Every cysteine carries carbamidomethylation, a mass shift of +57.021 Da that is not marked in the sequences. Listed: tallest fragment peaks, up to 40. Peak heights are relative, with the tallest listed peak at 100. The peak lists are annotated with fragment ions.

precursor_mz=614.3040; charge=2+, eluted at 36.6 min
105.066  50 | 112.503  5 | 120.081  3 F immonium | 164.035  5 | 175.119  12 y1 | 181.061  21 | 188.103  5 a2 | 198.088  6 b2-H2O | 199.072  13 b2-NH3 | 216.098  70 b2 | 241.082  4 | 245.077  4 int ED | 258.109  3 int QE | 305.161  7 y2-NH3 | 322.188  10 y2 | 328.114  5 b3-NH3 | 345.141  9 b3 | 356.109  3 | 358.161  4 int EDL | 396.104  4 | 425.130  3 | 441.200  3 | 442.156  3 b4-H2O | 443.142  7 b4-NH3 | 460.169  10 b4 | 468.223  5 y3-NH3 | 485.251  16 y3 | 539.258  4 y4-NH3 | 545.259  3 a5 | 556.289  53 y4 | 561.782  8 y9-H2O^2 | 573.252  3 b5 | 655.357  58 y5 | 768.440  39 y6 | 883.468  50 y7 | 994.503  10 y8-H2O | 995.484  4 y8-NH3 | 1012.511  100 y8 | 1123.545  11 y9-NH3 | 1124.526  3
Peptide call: SQEDLVAYFR, probability 99%
Modified residues: none | Formula: C55H82N14O18 | Error: +0.2 ppm | Intensity explained: 84% | Bonds covered: 8 of 9 | Measured neutral mass: 1226.593 Da | Order taken from the database: S1-Q2

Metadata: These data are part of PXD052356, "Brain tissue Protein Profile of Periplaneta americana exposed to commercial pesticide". The sample derives from Periplaneta americana. Sample details: material: brain tissue; treatment: commercial pesticide (Laxman Rekha). The protease used was trypsin. Data were collected with HCD fragmentation on Q Exactive.